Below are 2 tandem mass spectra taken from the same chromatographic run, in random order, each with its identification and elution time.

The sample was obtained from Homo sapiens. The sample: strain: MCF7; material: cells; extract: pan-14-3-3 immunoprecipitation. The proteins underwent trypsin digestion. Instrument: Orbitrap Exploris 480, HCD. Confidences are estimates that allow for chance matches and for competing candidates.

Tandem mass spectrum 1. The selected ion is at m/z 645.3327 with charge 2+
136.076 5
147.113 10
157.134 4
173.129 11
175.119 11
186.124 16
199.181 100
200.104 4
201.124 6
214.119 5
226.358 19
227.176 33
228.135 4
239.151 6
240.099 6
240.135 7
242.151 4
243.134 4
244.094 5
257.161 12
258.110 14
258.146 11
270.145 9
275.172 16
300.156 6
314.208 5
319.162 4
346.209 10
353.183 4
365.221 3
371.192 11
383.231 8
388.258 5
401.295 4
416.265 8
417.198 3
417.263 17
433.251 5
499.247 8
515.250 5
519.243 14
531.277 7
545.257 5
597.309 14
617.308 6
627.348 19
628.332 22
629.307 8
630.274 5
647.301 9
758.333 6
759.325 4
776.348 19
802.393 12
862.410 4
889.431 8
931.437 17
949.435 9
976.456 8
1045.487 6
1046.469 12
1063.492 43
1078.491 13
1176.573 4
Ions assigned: 519.24 [y4] | 647.30 [y5 +Q] | 776.35 [y6 +E] | 889.43 [y7 +I] | 976.46 [y8 +S] | 1063.49 [y9 +S] | 1176.57 [y10 +I] | 227.18 [b2 +II] | 314.21 [b3 +S] | 244.09 [y2-18] | 630.27 [y5-17] | 758.33 [y6-18] | 759.33 [y6-17] | 1045.49 [y9-18] | 1046.47 [y9-17] | 383.23 [b4-18] | 199.18 [a2] | 173.13 [int IS-28] | 201.12 [int IS] | 240.10 [int EQ-18] | 240.14 [int KE-18] | 243.13 [int IE] | 257.16 [int QK] | 258.11 [int EQ] | 258.15 [int KE] | 353.18 [int IEQ-18] | 371.19 [int IEQ] | 417.20 [int SSIE] | 515.25 [int EQKE]
Peptide: IISSIEQKEEN [99%]
RT (min): 22.8

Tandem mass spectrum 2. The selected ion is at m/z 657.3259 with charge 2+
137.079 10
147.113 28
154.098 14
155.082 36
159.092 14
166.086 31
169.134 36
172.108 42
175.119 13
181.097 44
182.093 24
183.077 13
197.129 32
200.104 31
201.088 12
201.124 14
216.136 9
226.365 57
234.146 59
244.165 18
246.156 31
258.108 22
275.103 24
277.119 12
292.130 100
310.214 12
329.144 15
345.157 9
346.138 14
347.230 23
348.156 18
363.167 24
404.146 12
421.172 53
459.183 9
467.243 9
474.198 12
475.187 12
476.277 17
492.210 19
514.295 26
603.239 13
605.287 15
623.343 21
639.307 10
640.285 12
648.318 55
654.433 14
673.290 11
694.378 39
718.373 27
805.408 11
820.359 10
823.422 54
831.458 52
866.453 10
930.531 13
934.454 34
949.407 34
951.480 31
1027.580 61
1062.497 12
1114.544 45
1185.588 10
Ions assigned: 147.11 [y1 +K] | 234.15 [y2 +S] | 347.23 [y3 +I] | 476.28 [y4 +E] | 623.34 [y5 +F] | 694.38 [y6 +A] | 823.42 [y7 +E] | 951.48 [y8 +Q] | 1114.54 [y9 +Y] | 1185.59 [y10 +A] | 200.10 [b2 +QA] | 363.17 [b3 +Y] | 216.14 [y2-18] | 805.41 [y7-18] | 934.45 [y8-17] | 467.24 [y8-18(2+)] | 182.09 [b2-18] | 183.08 [b2-17] | 345.16 [b3-18] | 346.14 [b3-17] | 474.20 [b4-17] | 603.24 [b5-17] | 673.29 [b6-18] | 820.36 [b7-18] | 949.41 [b8-18] | 1062.50 [b9-18] | 172.11 [a2] | 648.32 [precursor-18(2+)] | 201.09 [int EA] | 201.12 [int IS] | 258.11 [int QE] | 277.12 [int FE] | 292.13 [int YQ] | 329.14 [int QEA] | 348.16 [int EAF] | 421.17 [int YQE] | 492.21 [int AYQE]
Peptide: QAYQEAFEISK [99%]
RT (min): 66.0